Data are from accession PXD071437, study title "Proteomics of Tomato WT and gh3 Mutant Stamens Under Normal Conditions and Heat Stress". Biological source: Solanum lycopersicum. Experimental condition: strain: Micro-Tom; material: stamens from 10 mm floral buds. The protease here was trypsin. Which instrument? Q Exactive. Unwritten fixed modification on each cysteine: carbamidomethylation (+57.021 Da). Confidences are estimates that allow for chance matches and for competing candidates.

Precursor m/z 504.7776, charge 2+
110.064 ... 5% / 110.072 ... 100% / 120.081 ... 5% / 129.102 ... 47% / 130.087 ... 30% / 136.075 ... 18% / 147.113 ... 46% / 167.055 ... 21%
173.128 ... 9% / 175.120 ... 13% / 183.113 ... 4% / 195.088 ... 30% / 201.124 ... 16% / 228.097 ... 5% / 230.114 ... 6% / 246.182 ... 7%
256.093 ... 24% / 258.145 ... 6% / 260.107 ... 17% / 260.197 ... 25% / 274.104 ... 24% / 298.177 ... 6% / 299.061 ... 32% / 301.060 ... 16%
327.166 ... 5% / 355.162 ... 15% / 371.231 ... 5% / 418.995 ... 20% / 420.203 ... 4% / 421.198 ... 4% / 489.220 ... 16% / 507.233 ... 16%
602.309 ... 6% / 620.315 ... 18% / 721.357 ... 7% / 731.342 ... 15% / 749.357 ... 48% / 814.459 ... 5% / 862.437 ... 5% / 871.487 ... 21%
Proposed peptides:
1. HGGPASLEIK, 99%
Mods: none; Formula: C44H73N13O14; Calculated monoisotopic mass: 1007.5400 Da; Intensity explained: 65%; Cleavages seen: 7 of 9; Source protein: Thioredoxin domain-containing protein (A0A3Q7GIG7); Protein's organism: Solanum lycopersicum; Residues whose order the peaks leave open: G3-A5
Interpreted peaks: 110.072 [immonium H], 129.102 [y1-H2O], 130.087 [y1-NH3], 147.113 [y1], 173.128 [internal SL-CO], 183.113 [internal SL-H2O], 195.088 [b2], 201.124 [internal SL], 260.197 [y2], 371.231 [y3-H2O], 420.203 [b5], 489.220 [b6-H2O], 507.233 [b6], 602.309 [b7-H2O], 620.315 [b7], 731.342 [b8-H2O], 749.357 [b8], 814.459 [y8], 862.437 [b9], 871.487 [y9]